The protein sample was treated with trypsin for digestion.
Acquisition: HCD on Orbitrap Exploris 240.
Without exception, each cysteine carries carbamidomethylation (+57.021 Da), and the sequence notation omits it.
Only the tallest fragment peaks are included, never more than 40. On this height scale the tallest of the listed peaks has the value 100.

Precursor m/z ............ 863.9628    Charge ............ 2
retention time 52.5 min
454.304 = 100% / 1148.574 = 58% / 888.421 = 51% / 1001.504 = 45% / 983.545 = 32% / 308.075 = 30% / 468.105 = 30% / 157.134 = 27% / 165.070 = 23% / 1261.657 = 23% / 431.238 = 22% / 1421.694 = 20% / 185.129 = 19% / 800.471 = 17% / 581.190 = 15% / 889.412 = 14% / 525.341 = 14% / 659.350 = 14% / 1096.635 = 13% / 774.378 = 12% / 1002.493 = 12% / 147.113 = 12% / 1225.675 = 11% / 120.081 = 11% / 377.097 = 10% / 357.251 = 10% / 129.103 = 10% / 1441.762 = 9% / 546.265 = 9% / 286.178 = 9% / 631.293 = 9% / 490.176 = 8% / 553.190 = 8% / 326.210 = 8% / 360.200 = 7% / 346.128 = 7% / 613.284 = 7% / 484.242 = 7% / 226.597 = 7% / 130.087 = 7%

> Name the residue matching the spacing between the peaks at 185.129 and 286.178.
With a residue mass of 101.048, threonine (T) matches the gap of 101.049.

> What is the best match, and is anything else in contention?
ALTSEEISEEIAPPLK [near certain, 99%]

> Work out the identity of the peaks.
| m/z | ion |
|---|---|
| 454.304 | y4 |
| 983.545 | y9 |
| 157.134 | a2 |
| 185.129 | b2 |
| 525.341 | y5 |
| 1096.635 | y10 |
| 147.113 | y1 |
| 1225.675 | y11 |
| 357.251 | y3 |
| 129.103 | y1-H2O |
| 1441.762 | y13 |
| 286.178 | b3 |
| 631.293 | b6 |
| 346.128 | int(SEE) |
| 613.284 | b6-H2O |
| 484.242 | b5-H2O |
| 130.087 | y1-NH3 |
Probably mixed in: M[+15.9949]CCLFINDLDAGAGR, charge 2, m/z 864.88; its peaks: b2 308.075, y4 360.200, y5 431.238, b3 468.105, y6 546.265, b4 581.190, y7 659.350, y8 774.378, y9 888.421, y10 1001.504, y11 1148.574, y12 1261.657, y13 1421.694